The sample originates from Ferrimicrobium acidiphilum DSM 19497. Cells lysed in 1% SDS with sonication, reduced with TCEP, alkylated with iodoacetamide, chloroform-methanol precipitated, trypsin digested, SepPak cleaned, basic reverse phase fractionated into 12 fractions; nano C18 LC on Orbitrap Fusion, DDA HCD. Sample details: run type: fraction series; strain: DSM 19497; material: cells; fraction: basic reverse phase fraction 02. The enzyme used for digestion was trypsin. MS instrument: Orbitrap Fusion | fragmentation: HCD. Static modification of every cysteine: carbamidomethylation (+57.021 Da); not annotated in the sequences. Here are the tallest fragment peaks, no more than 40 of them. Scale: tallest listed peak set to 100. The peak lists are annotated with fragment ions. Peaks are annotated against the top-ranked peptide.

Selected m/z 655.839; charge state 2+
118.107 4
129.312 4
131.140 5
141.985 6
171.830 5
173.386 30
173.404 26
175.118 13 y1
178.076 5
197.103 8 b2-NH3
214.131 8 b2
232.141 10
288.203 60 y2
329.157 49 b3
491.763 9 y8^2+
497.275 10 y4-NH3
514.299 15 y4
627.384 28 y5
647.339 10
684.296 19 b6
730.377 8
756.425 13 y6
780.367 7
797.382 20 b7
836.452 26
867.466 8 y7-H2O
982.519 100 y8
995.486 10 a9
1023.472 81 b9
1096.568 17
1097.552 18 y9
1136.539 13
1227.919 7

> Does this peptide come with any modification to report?
No modifications to list.

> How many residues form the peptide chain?
Length: 11 residues.

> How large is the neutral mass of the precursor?
1309.663 Da, obtained as 2 × (m/z − 1.00728).

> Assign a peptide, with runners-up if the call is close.
GRDPEELPELR, very high

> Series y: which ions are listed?
y1, y2, y4, y5, y6, y8 and y9.